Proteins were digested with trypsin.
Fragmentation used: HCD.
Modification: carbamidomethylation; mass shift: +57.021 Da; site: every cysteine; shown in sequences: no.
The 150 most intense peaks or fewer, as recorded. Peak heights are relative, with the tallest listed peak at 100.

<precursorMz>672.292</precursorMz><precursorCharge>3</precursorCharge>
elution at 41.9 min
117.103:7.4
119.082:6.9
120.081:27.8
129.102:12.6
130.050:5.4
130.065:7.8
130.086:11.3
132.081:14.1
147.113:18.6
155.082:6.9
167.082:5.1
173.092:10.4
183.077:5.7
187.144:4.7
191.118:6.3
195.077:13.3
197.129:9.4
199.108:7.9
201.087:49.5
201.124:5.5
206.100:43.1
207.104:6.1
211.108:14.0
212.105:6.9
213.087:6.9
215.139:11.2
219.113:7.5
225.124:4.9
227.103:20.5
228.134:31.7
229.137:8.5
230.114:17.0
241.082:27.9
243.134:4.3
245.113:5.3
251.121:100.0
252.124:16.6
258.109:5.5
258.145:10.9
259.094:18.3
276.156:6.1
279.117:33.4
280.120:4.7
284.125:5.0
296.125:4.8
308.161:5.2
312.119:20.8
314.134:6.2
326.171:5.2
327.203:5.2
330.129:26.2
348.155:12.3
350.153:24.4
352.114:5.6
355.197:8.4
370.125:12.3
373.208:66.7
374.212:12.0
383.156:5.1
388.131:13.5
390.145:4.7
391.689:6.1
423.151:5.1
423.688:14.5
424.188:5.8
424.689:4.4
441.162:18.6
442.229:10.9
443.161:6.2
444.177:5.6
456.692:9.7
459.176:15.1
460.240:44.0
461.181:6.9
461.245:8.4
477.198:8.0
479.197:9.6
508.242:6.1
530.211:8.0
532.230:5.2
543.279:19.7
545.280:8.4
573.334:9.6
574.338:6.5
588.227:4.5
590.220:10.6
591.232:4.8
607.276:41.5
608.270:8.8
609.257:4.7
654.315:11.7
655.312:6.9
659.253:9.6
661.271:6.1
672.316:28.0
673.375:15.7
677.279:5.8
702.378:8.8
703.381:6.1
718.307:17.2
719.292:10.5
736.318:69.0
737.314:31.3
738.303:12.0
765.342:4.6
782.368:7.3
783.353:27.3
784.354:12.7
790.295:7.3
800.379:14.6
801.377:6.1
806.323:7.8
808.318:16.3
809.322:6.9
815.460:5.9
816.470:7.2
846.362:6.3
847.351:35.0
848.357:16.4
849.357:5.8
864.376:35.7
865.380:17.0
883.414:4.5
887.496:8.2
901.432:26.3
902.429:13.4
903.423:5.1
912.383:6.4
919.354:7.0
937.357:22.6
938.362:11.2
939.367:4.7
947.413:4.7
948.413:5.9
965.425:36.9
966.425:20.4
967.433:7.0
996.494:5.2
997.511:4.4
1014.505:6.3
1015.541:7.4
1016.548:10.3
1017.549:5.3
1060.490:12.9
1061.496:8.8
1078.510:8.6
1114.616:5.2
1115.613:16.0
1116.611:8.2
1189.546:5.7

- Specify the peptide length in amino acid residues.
  17 residues.

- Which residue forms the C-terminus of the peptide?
  It is lysine (K).

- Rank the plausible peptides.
  1. MFAEEEAELTQEM[Oxidation]SPEK [99%]

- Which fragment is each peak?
  imm(F) at 120.081 | y1-H2O at 129.102 | y1-NH3 at 130.086 | y1 at 147.113 | internal AE-CO at 173.092 | internal AE-H2O at 183.077 | internal LT-CO at 187.144 | internal FA-CO at 191.118 | internal LT-H2O at 197.129 | internal PE-CO at 199.108 | internal AE at 201.087 | internal TQ-H2O at 212.105 | internal LT at 215.139 | internal FA at 219.113 | internal EL-H2O at 225.124 | internal PE at 227.103 | internal TQ at 230.114 | internal EE-H2O at 241.082 | internal EL at 243.134 | a2 at 251.121 | a2 isotope at 252.124 | internal QE at 258.109 | y2-H2O at 258.145 | internal EE at 259.094 | y2 at 276.156 | b2 at 279.117 | b2 isotope at 280.120 | internal SPE-H2O at 296.125 | internal AEE-H2O at 312.119 | internal SPE at 314.134 | internal AEE at 330.129 | internal FAE at 348.155 | b3 at 350.153 | y3-H2O at 355.197 | y3 at 373.208 | y3 isotope at 374.212 | y7-H2O++ at 423.688 | y7-H2O++ isotope at 424.188 | y7-H2O++ 2nd isotope at 424.689 | y4-H2O at 442.229 | y4 at 460.240 | b4-H2O at 461.181 | y4 isotope at 461.245 | internal FAEE at 477.198 | b4 at 479.197 | y5-CH4SO at 543.279 | y5 at 607.276 | y6-CH4SO at 672.316 | y6-H2O at 718.307 | y6-NH3 at 719.292 | y6 at 736.318 | y7-CH4SO at 800.379 | y7-CH4SO isotope at 801.377 | b7 at 808.318 | b7 isotope at 809.322 | y7-H2O at 846.362 | y7-NH3 at 847.351 | y7-NH3 isotope at 848.357 | y7-NH3 2nd isotope at 849.357 | y7 at 864.376 | y7 isotope at 865.380 | y8-CH4SO at 901.432 | y8-CH4SO isotope at 902.429 | b8-H2O at 919.354 | b8 at 937.357 | b8 isotope at 938.362 | b8 2nd isotope at 939.367 | y8-H2O at 947.413 | y8 at 965.425 | y8 isotope at 966.425 | y8 2nd isotope at 967.433 | y9-CH4SO at 1014.505 | y9-H2O at 1060.490 | y9-H2O isotope at 1061.496 | y9 at 1078.510 | y10-H2O at 1189.546

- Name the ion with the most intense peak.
  The peak at m/z 251.121 is assigned to a2, which represents the first 2 residues (MF), charge 1+, minus CO.

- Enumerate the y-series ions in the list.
  y1, y2, y3, y4, y5, y6, y7, y8 and y9.